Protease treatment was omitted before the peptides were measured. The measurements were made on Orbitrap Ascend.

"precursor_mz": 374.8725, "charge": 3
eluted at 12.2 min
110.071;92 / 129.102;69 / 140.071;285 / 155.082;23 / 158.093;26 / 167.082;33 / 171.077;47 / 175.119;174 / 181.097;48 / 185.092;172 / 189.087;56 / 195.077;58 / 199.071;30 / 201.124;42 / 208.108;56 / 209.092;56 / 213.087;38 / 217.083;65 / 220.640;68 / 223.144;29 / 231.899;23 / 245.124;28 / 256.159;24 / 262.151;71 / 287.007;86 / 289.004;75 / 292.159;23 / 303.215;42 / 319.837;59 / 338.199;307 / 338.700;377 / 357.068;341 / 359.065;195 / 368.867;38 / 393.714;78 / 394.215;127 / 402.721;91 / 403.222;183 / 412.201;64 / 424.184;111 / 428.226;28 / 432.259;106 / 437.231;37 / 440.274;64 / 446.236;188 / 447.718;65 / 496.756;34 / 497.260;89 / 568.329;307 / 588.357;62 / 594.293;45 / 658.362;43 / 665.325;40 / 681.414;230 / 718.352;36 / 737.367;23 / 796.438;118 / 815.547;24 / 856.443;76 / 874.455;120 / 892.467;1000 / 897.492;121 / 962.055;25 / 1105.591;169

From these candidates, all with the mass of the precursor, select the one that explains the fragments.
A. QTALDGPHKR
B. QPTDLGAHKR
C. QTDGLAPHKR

Answer: B, QPTDLGAHKR. Matching the b and y ions to the spectrum gives 4 for A, 9 for B and 4 for C.

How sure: confident
Peaks accounted for: imm. H (110.071), y1-NH3 (158.093), y1 (175.119), b2-H2O (208.108), b2-NH3 (209.092), y3^2+ (220.640), y4^2+ (256.159), y2 (303.215), prec-H2O^3+ (368.867), b4-H2O (424.184), y3 (440.274), y5 (568.329), b6-H2O (594.293), b7-H2O (665.325), y6 (681.414), y7 (796.438), y8 (897.492)